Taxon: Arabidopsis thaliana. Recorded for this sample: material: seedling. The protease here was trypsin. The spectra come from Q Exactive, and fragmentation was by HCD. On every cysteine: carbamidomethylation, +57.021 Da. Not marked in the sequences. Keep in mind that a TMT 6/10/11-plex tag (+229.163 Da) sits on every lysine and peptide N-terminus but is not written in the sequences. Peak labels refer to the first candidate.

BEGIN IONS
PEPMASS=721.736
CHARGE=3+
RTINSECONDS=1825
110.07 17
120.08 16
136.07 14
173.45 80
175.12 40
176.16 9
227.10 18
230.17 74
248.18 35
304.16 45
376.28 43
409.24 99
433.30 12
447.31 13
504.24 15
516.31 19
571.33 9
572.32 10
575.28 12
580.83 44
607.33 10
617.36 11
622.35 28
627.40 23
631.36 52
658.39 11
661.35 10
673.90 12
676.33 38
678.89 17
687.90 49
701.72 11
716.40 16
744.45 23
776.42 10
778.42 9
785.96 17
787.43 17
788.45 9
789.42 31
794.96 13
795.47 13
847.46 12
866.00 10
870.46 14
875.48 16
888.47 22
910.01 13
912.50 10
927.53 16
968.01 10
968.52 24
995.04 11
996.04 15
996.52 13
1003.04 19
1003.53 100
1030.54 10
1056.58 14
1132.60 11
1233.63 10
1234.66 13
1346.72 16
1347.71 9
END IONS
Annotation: 175.12: y1 +R; 304.16: y2 +E; 504.24: y4 +AE; 575.28: y5 +A; 676.33: y6 +T; 789.42: y7 +L; 1003.53: y9 +TL; 1132.60: y10 +E; 1233.63: y11 +T; 1346.72: y12 +I; 910.01: y14^2 +KD; 409.24: b3^2 +DKD; 516.31: b5^2 +IT; 580.83: b6^2 +E; 631.36: b7^2 +T; 687.90: b8^2 +L; 744.45: b9^2 +L; 794.96: b10^2 +T; 866.00: b12^2 +AA; 995.04: b14^2 +EE; 572.32: b6-NH3^2; 622.35: b7-H2O^2; 678.89: b8-H2O^2; 785.96: b10-H2O^2; 230.17: intact tag
Putative peptide: DKDITETLLTAAEER (confidence 99%)
Mods: only the fixed ones; Intensity explained: 55%; Bond coverage: 13 of 14; Observed mass: 2162.186 Da